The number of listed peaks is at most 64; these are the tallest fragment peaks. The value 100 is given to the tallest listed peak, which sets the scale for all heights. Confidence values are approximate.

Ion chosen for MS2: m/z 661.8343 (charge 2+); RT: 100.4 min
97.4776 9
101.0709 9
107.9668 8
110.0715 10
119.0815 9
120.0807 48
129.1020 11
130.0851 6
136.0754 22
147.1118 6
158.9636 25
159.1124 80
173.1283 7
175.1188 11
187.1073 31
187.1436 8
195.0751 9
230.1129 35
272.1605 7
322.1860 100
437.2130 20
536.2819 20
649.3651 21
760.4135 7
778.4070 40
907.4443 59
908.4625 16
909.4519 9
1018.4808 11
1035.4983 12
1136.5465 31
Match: SVTQEELVDFR
ID confidence: very strong
Modified residues: none
Calculated mass: 1321.6514 Da
Mass error: +2.0 ppm
Intensity explained: 76%
Protein: Inhibitory regulator protein IRA1 (IRA1, P18963)
Position in protein: 1298-1308
Organism: Saccharomyces cerevisiae
Precursor neutral mass: 1321.654 Da
Peaks accounted for: 101.0709 imm. Q | 120.0807 imm. F | 159.1124 a2 | 175.1188 y1 | 187.1073 b2 | 230.1129 internal-TQ | 322.1860 y2 | 437.2130 y3 | 536.2819 y4 | 649.3651 y5 | 778.4070 y6 | 907.4443 y7 | 1018.4808 y8-NH3 | 1035.4983 y8 | 1136.5465 y9

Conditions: This one is from Saccharomyces cerevisiae. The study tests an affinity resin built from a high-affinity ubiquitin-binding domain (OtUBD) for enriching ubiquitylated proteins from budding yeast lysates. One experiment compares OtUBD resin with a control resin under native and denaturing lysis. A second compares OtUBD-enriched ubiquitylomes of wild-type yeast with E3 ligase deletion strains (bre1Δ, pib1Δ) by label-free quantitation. Conditions of this sample: material: whole cell lysate, affinity pulldown eluate; medium: YPD; time: mid-exponential phase. Proteolysis was carried out with trypsin. The instrument used was Q Exactive.